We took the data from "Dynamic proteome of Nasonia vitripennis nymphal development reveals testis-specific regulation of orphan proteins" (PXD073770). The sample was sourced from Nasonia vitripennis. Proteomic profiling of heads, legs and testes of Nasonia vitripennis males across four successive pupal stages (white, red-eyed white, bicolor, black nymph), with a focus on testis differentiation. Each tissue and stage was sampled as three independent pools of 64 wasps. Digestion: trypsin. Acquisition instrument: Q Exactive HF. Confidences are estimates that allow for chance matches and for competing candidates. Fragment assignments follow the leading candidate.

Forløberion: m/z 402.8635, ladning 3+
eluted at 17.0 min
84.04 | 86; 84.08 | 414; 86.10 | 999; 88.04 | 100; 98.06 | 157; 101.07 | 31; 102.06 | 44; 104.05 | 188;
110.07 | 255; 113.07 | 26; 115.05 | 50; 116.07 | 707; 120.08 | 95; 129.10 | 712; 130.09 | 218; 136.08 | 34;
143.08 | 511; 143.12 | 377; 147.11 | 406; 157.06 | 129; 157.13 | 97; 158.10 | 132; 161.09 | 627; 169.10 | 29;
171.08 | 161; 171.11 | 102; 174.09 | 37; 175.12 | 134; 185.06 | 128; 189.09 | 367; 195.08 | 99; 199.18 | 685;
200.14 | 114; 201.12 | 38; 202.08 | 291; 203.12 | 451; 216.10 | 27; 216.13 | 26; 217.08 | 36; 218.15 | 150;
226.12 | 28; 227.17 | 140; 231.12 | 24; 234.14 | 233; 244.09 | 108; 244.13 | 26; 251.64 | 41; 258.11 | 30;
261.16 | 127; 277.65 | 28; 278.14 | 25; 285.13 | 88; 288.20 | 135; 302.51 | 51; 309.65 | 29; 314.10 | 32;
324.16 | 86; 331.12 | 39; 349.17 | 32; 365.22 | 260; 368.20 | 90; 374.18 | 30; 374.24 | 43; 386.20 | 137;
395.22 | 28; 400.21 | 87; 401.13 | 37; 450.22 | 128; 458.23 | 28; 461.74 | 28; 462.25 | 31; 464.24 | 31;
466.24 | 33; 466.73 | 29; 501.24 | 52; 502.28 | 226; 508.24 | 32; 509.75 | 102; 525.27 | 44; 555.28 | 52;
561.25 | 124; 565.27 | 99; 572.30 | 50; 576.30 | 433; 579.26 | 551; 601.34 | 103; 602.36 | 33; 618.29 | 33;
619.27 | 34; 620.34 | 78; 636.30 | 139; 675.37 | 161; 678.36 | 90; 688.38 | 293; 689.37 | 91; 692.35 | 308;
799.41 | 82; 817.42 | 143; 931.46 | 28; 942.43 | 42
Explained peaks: 147.11 is y1+; 218.15 is y2+; 365.22 is y3+; 502.28 is y4+; 251.64 is y4++; 601.34 is y5+; 688.38 is y6+; 817.42 is y7+; 931.46 is y8+; 466.24 is y8++; 509.75 is y9++; 189.09 is b2+; 129.10 is y1-H2O+; 130.09 is y1-NH3+; 200.14 is y2-H2O+; 201.12 is y2-NH3+; 799.41 is y7-H2O+; 400.21 is y7-H2O++; 501.24 is y9-NH3++; 171.08 is b2-H2O+; 258.11 is b3-H2O+; 161.09 is a2+; 324.16 is SVH internal; 331.12 is SNE internal; 84.04 is imm E-H2O; 84.08 is imm K-NH3; 102.06 is imm E; 110.07 is imm H; 120.08 is imm F
Assignment: STSNESVHFAK
Estimated probability: 99%
Also possible: -
Modified residues: none | Error: +0.8 ppm | Bond coverage: 9 of 10 | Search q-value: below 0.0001 | Residues the ladder does not order: S1-T2